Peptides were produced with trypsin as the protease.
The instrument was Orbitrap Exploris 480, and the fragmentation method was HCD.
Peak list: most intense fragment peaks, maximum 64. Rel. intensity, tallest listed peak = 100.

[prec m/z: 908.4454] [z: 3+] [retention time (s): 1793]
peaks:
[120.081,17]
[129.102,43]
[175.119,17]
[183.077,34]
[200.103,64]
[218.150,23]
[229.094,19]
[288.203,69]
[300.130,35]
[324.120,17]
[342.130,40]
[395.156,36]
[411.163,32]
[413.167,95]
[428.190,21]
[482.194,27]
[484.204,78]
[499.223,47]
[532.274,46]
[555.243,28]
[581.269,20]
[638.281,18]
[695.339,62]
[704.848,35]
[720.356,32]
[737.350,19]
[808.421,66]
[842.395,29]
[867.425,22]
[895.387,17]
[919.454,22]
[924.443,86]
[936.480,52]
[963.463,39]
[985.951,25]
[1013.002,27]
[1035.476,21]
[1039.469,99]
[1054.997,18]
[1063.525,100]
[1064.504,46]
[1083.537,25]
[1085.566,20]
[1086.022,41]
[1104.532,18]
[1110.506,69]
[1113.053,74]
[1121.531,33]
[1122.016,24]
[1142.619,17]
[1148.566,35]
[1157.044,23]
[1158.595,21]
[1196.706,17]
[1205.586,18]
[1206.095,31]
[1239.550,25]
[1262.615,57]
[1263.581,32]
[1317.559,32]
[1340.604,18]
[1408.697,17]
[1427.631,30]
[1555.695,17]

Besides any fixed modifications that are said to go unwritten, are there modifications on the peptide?
Yes. Modification(s): deamidation on N17.

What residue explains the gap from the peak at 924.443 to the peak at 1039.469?
The residue matching the gap of 115.026 is asparagine (N) with deamidation, residue mass 115.027.

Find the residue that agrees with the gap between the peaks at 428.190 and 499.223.
The gap amounts to 71.033; the matching residue is alanine (A) at residue mass 71.037.

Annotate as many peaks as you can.
y1 +R at 175.119, y2 +L at 288.203, y4 +ED at 532.274, y6 +ST at 720.356, y7 +F at 867.425, y8 +G at 924.443, y9 +N(+0.98) at 1039.469, y10 +A at 1110.506, y11 +E at 1239.550, y12 +T at 1340.604, y13 +S at 1427.631, y14 +Q at 1555.695, y15++ +K at 842.395, y17++ +LE at 963.463, y18++ +V at 1013.002, y19++ +T at 1063.525, y20++ +V at 1113.053, y21++ +A at 1148.566, y22++ +N at 1205.586, y23++ +N at 1262.615, b2 +AQ at 200.103, b4 +NN at 428.190, b5 +A at 499.223, y19-NH3++ at 1054.997, y20-NH3++ at 1104.532, b2-NH3 at 183.077, b4-NH3 at 411.163, b5-NH3 at 482.194, b6-NH3 at 581.269, NN internal at 229.094, NNA internal at 300.130, imm(F) at 120.081, y22++ iso1 at 1206.095

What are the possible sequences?
  AQNNAVTVLEKQSTEAN(+0.98)GFSTEDLR (confident)

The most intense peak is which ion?
The ion observed at m/z 1063.525 is y19++. It represents the last 19 residues (TVLEKQSTEANGFSTEDLR), charge 2+.

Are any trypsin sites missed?
1 (after K11).